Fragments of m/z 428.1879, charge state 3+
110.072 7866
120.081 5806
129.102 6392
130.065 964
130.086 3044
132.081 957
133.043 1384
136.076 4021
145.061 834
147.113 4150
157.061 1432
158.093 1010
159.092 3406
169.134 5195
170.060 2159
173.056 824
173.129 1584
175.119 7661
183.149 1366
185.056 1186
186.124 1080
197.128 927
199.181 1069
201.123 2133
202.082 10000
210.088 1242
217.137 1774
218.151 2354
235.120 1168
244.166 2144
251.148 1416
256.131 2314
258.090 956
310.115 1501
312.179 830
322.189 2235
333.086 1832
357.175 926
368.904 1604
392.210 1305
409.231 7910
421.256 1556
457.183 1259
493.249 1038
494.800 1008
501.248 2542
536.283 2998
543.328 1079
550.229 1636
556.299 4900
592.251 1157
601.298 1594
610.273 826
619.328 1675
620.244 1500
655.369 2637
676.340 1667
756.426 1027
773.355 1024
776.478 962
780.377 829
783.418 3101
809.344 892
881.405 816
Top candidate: N(deam)GHFYIC(cam)GDAK - 0.98
Molecular formula: C56H79N15O18S
Precursor error: -2.3 ppm
Intensity explained: 33%
Backbone bonds with an ion: 7 of 10
What each peak is:
- y1, 147.11
- y2, 218.15
- y5, 550.23
- b2, 173.06
- b3, 310.12
- b4, 457.18
- b5, 620.24
- y1-H2O, 129.10
- y1-NH3, 130.09
- y2-NH3, 201.12
- y7-NH3, 809.34
- a2, 145.06
- a5, 592.25
- C(cam)GD internal, 333.09
- H immonium, 110.07
- F immonium, 120.08
- C(cam) immonium, 133.04
- Y immonium, 136.08

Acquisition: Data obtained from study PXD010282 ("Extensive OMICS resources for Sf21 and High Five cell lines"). The study's record names Spodoptera frugiperda and Trichoplusia ni. Conditions of this sample: strain: Sf21; material: cells; extract: tryptic peptides, high pH reversed-phase prefractionated; method: MaxQuant Andromeda peak list, HCD FTMS. Proteins were subjected to digestion with trypsin. Fragment peaks have been charge-reduced to 1+ wherever their charge could be determined.